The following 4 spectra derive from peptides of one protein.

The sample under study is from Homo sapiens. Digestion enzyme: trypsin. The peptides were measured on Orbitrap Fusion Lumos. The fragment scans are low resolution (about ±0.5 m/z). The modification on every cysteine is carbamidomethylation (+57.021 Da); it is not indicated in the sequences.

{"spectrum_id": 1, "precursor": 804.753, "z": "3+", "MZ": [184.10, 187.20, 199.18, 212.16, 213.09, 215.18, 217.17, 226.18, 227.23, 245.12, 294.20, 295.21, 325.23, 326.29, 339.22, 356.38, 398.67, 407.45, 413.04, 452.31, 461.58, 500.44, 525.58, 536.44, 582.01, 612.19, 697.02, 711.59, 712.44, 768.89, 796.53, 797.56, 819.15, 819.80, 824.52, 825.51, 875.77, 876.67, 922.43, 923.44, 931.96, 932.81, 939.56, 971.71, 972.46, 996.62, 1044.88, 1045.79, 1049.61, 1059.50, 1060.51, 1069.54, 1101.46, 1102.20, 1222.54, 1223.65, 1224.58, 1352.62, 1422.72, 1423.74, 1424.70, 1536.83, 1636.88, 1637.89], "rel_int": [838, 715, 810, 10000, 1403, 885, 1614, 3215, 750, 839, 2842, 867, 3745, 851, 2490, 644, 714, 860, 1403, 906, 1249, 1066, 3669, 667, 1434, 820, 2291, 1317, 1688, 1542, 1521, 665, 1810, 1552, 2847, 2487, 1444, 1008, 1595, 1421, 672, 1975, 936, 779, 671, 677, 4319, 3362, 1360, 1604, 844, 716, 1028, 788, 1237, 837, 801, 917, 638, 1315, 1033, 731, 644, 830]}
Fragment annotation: b2 (212.16); y17^2 (1044.88); b3 (325.23); y2 (294.20); y17^3 (697.02); y13^2 (819.15); y8 (1059.50); y7 (922.43); y14^2 (875.77); y9 (1222.54); y18^2 (1101.46); y8 13C (1060.51); a2 (184.10); y9 13C (1223.65); y15^2 (931.96); y4 (536.44); y13 (1636.88); y11 (1422.72)
Best hit: PNLPQLLTLAEYHEQEEIFK, very strong, 99%

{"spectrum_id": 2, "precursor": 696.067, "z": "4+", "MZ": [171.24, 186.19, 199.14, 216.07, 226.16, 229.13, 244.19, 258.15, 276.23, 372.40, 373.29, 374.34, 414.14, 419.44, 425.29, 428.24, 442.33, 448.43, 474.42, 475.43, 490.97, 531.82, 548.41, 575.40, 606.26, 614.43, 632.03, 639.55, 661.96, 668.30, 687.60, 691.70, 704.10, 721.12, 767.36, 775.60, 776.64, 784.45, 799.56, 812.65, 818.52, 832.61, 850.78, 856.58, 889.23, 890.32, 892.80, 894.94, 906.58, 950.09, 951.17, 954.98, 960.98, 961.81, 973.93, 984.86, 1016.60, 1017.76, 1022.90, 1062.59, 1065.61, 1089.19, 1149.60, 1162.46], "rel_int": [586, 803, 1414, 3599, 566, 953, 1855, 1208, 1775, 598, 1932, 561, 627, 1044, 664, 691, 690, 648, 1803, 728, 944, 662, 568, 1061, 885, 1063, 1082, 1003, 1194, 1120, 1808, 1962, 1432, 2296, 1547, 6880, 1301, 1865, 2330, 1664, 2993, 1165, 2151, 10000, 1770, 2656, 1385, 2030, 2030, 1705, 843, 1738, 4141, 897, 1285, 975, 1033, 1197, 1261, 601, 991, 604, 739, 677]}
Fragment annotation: b2 (216.07); precursor-H2O^4 (691.70); y3 (373.29); y4 or y8^2 (474.42); y2 (276.23); y13^2 (704.10); b2-NH3 (199.14); y2-H2O (258.15); y16^2 (832.61); b12^2 or y11^2 (632.03); y10^2 (575.40); y10 (1149.60); b4-NH3 (442.33); y22^2 (1162.46); y9^2 (531.82); y9 (1062.59); y3 13C (374.34)
Best hit: TNNESSNHSFGSLGSLSDKESETPEK, very strong, 99%

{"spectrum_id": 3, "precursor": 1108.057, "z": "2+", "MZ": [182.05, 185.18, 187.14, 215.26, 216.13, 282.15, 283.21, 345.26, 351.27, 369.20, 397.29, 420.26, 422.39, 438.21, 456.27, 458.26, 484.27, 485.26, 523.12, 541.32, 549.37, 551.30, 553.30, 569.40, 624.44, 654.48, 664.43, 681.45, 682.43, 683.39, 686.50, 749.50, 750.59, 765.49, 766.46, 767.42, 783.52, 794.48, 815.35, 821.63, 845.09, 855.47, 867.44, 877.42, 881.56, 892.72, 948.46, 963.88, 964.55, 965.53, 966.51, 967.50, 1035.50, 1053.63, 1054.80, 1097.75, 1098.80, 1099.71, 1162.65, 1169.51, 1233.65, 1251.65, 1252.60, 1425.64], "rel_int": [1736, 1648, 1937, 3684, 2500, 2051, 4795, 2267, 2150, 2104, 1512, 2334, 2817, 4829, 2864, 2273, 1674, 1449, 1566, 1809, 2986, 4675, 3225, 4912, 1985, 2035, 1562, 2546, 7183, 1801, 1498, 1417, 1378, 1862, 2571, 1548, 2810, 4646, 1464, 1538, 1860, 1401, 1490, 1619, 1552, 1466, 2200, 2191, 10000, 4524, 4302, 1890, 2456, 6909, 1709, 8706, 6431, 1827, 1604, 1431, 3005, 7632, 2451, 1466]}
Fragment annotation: y9 (964.55); b13 (1251.65); b11 (1053.63); y2 (283.21); b8 (794.48); y9 13C (965.53); b5 (553.30); b13-H2O (1233.65); b4 (422.39); a8 (766.46); b7 (681.45); b11-H2O (1035.50); b13 13C (1252.60); b10-H2O (948.46); b6 (624.44); y6 (683.39); y1 (182.05); b11 13C (1054.80); b9-H2O (877.42); y11 (1162.65); b7-NH3 (664.43); y8 (867.44)
Best hit: GNLHMAGLTASPTPPSSSIITY, very strong, 99%

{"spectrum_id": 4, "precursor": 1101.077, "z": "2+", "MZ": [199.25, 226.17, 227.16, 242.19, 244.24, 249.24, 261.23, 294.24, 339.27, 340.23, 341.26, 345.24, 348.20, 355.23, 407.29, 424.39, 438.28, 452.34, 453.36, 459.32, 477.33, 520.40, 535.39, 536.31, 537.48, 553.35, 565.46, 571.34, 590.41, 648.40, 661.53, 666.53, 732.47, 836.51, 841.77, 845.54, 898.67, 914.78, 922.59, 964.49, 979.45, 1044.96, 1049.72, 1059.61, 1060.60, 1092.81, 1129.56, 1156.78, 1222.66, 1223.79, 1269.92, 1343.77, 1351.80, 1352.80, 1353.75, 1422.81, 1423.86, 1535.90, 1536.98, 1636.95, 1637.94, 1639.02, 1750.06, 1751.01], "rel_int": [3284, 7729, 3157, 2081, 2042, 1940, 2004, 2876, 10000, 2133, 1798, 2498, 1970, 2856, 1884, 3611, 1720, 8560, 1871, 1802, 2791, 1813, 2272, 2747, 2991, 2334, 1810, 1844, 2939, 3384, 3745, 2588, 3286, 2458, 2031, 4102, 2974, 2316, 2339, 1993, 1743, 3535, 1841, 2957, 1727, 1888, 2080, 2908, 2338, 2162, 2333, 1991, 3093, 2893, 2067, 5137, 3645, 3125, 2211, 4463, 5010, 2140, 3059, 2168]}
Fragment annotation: b3 (339.27); b4 (452.34); y11 (1422.81); y13 (1636.95); y11 13C (1423.86); a4 (424.39); y17^2 (1044.96); y12 (1535.90); y10 (1351.80); y14 (1750.06); a5 (537.48); y8 (1059.61); y10 13C (1352.80); y2 (294.24); y4 (536.31); b6 (666.53); y7 (922.59); y9 (1222.66); b13 (1536.98); y14 13C (1751.01); y9 13C (1223.79); y3 (407.29); b4 13C (453.36); b5 (565.46); y8 13C (1060.60)
Best hit: LPQLLTLAEYHEQEEIFK, very strong, 99%

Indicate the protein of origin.
Serine/threonine-protein kinase tousled-like 1 (TLK1, Q9UKI8).

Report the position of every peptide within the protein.
TNNESSNHSFGSLGSLSDKESETPEK (89-114), PNLPQLLTLAEYHEQEEIFK (385-404), LPQLLTLAEYHEQEEIFK (387-404), GNLHMAGLTASPTPPSSSIITY (745-766).

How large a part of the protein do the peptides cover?
68/766 residues (9%).